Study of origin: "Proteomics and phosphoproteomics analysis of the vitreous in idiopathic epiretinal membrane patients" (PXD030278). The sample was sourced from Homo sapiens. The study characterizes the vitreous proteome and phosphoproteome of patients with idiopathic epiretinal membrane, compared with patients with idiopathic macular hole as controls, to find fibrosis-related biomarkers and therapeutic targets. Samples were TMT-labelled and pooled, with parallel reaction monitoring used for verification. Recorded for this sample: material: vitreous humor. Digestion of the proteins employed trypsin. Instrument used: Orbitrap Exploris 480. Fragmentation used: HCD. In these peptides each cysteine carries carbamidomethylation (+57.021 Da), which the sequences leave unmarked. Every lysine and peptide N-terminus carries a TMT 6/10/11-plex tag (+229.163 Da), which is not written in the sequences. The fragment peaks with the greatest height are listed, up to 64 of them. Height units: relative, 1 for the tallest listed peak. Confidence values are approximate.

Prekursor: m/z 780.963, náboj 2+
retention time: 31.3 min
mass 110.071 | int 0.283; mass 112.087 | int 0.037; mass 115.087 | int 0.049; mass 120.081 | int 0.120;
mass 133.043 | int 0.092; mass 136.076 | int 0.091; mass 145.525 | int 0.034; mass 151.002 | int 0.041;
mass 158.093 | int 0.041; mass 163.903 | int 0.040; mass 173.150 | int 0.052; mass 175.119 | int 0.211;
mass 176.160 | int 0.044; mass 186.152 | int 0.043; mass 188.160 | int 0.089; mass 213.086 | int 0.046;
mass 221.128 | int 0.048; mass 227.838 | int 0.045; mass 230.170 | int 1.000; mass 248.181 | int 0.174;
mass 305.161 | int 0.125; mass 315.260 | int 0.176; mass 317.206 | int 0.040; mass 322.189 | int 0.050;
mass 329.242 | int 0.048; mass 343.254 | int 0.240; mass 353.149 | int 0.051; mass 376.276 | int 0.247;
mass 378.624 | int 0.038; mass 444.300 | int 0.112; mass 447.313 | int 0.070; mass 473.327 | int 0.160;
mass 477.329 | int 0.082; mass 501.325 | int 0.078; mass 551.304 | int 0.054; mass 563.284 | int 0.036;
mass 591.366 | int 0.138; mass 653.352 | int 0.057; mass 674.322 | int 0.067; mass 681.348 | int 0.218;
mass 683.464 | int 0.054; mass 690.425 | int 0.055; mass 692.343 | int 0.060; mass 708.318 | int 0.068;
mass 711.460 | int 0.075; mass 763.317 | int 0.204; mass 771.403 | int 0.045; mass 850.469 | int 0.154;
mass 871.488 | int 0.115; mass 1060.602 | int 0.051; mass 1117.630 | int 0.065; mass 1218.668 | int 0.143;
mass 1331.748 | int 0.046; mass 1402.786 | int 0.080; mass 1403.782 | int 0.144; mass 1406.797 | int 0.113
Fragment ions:
133.043,imm. C(cam)
230.170,intact tag
315.260,a1
343.254,b1
376.276,y1
444.300,b2
473.327,a3
477.329,y2
501.325,b3
591.366,y3
683.464,a5
690.425,y4
711.460,b5
850.469,y5
871.488,b6
1060.602,y7
1117.630,y8
1218.668,y9
Best candidate: ITGPICVNTK
ID confidence: confident, 99%
PTMs: only the fixed ones; Chemical formula: C63[13C]8H123N15[15N]2O19S; Theoretical neutral mass: 1559.9111 Da; Bond coverage: 8 of 9; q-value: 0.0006; From protein: Angiopoietin-related protein 1 (ANGPTL1, O95841); Protein's organism: Homo sapiens